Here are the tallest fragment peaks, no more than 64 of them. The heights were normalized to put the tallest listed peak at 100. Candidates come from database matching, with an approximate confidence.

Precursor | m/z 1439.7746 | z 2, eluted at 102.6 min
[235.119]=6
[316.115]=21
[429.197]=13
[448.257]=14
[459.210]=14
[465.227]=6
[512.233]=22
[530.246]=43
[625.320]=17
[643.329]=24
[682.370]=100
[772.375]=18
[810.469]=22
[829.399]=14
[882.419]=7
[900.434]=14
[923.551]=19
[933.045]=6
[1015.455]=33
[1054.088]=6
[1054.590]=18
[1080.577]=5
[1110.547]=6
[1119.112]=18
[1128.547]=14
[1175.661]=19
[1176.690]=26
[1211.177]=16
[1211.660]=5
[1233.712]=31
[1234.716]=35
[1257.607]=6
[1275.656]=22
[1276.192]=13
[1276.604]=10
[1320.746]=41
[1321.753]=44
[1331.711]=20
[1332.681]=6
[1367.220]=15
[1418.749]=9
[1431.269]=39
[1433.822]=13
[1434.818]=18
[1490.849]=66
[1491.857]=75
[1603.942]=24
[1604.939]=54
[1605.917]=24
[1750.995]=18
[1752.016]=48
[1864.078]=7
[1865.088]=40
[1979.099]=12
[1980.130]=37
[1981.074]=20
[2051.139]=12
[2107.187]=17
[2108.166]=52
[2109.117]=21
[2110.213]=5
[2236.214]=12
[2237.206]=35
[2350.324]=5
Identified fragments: 235.119 int(PH), 316.115 int(DEA), 429.197 int(LDEA), 448.257 y4, 459.210 b4, 465.227 int(PHMV), 512.233 b5-H2O, 530.246 b5, 625.320 b6-H2O, 643.329 b6, 682.370 y6, 772.375 b7, 810.469 y7, 829.399 b8, 882.419 b9-H2O, 900.434 b9, 923.551 y8, 1015.455 b10, 1054.088 y21 2+, 1110.547 b11-H2O, 1128.547 b11, 1176.690 y11, 1233.712 y12, 1234.716 y12 isotope, 1257.607 b12-H2O, 1320.746 y13, 1321.753 y13 isotope, 1332.681 y26 2+, 1431.269 parent-NH3 2+, 1433.822 y14, 1434.818 y14 isotope, 1490.849 y15, 1491.857 y15 isotope, 1603.942 y16, 1750.995 y17, 1864.078 y18, 1979.099 y19, 2107.187 y21, 2236.214 y22
Best match: TLDEAIEGADLFLGLSGPGVLKPHMVAK
Match probability: 0.99
Monoisotopic mass: 2877.5310 Da | Intensity explained: 63% | Backbone bonds with an ion: 19 of 27 | Protein: Malate dehydrogenase (Oxaloacetate-decarboxylating) (NADP(+))., Phosphate acetyltransferase (Pden_2224, A1B472) | Position in protein: 252-279

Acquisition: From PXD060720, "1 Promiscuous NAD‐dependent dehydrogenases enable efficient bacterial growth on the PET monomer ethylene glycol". The sample was obtained from Paracoccus denitrificans SD1. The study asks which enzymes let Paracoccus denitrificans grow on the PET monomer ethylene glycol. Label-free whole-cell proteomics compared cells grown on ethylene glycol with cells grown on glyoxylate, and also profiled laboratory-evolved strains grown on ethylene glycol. Enzyme: trypsin. Precursors were fragmented using HCD; instrument: Orbitrap Exploris 480.